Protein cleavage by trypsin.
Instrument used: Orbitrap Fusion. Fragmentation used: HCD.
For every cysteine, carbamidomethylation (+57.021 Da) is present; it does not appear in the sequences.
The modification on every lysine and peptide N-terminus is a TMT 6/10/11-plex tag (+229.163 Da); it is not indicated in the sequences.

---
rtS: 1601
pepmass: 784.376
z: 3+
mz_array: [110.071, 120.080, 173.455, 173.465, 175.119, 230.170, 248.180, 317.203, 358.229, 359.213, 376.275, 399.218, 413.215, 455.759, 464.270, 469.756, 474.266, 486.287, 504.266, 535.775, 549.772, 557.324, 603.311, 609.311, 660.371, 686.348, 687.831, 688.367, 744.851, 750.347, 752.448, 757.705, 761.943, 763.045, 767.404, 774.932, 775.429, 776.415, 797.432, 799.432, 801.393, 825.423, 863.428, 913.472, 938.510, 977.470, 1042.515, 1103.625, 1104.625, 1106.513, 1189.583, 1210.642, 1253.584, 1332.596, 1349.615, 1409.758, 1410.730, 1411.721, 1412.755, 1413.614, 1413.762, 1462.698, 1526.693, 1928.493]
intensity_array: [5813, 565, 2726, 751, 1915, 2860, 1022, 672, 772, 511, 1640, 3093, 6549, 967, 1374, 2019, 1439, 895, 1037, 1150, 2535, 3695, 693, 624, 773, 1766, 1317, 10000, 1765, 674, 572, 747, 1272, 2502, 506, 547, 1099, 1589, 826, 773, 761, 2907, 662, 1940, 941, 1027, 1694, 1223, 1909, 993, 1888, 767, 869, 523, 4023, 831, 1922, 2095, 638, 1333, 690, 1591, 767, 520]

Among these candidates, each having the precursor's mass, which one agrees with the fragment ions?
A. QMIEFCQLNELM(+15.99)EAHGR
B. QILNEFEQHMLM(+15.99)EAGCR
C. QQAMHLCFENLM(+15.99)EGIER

C

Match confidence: 99%
Fragment annotation: 688.367 [b4], 413.215 [b5++], 110.071 [imm. H], 1349.615 [y11-CH4SO], 557.324 [b3], 825.423 [b5], 230.170 [intact tag], 549.772 [b7++], 763.045 [precursor-CH4SO+++], 469.756 [b6++], 913.472 [y8-CH4SO], 175.119 [y1], 1189.583 [y10-CH4SO], 686.348 [y6-CH4SO], 744.851 [b10++], 1042.515 [y9-CH4SO], 1462.698 [y12-CH4SO], 474.266 [y4], 1413.614 [y11], 687.831 [b9++], 977.470 [y8], 1106.513 [y9], 938.510 [b6], 486.287 [b2], 1253.584 [y10], 797.432 [a5], 799.432 [y7-CH4SO], 660.371 [a4], 358.229 [b1], 1526.693 [y12], 801.393 [b11++], 603.311 [y5], 750.347 [y6], 863.428 [y7], 120.080 [imm. F]